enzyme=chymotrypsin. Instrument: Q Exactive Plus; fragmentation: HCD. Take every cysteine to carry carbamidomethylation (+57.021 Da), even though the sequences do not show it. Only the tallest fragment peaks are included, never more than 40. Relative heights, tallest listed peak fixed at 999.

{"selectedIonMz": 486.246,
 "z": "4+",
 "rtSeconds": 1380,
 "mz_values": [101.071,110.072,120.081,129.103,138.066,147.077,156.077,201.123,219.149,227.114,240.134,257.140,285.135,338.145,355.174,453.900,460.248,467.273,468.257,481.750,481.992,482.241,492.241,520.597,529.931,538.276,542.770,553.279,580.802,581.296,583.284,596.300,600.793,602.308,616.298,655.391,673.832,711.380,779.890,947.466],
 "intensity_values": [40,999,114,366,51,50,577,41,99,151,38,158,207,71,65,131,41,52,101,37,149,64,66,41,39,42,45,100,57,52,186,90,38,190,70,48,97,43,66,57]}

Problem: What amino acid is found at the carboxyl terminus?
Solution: H = histidine.

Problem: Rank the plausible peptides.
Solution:
* HFVSSREKMEKDIQAH (confidence 0.99)

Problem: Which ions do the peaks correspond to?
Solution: {"101.071": "immonium Q", "110.072": "immonium H", "120.081": "immonium F", "138.066": "y1-H2O", "156.077": "y1", "227.114": "y2", "257.140": "a2", "285.135": "b2", "338.145": "y3-NH3", "355.174": "y3", "453.900": "b11+++", "468.257": "y4", "481.992": "precursor-NH3++++", "482.241": "precursor-NH3++++ iso1", "492.241": "b12+++", "529.931": "b13+++", "542.770": "b9-H2O++", "553.279": "y14+++", "583.284": "y5", "596.300": "b15+++", "602.308": "y15+++", "616.298": "b10++", "711.380": "y6", "779.890": "y13++"}

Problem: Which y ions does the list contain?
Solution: y1, y2, y3, y4, y5, y6, y13, y14 and y15.

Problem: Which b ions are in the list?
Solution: b2, b10, b11, b12, b13 and b15.